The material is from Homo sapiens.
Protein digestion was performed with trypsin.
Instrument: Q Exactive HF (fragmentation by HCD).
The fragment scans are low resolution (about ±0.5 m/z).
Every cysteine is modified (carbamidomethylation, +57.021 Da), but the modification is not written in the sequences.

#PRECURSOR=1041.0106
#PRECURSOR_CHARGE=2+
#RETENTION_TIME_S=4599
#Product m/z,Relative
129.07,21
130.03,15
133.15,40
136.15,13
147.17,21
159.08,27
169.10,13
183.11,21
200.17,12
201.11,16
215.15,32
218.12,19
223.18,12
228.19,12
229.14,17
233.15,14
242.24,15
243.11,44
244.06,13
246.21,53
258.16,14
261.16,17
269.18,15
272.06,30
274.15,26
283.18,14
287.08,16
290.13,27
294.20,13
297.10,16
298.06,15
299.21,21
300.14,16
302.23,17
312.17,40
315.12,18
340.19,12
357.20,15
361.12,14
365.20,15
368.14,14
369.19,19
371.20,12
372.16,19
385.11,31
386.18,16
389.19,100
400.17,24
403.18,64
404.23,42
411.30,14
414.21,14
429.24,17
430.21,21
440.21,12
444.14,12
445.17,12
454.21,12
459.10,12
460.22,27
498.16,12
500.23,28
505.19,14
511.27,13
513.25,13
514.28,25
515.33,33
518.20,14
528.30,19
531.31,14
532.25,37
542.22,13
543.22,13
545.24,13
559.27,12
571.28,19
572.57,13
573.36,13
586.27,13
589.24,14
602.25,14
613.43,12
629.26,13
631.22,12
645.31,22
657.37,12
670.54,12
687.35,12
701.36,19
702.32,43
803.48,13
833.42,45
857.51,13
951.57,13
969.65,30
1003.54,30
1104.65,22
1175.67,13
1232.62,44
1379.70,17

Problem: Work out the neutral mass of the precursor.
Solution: 2080.007 Da. Working: subtract the proton mass 1.00728 from the m/z, then multiply by 2.

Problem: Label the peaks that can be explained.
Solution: 147.17 y1 +K | 218.12 y2 +A | 404.23 y3 +W | 532.25 y4 +Q | 645.31 y5 +L | 833.42 y7 +MG | 1003.54 y9 +GI | 1104.65 y10 +T | 1175.67 y11 +A | 1232.62 y12 +G | 1379.70 y13 +F | 243.11 b2 +LE | 403.18 b3 +C | 631.22 b5 +LD | 129.07 y1-H2O | 200.17 y2-H2O | 201.11 y2-NH3 | 514.28 y4-H2O | 385.11 b3-H2O | 498.16 b4-H2O | 215.15 a2 | 702.32 b6 or y6 | 159.08 imm(W)

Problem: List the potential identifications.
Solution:
#1 LECLDAFGATGIMGLQWAK	99%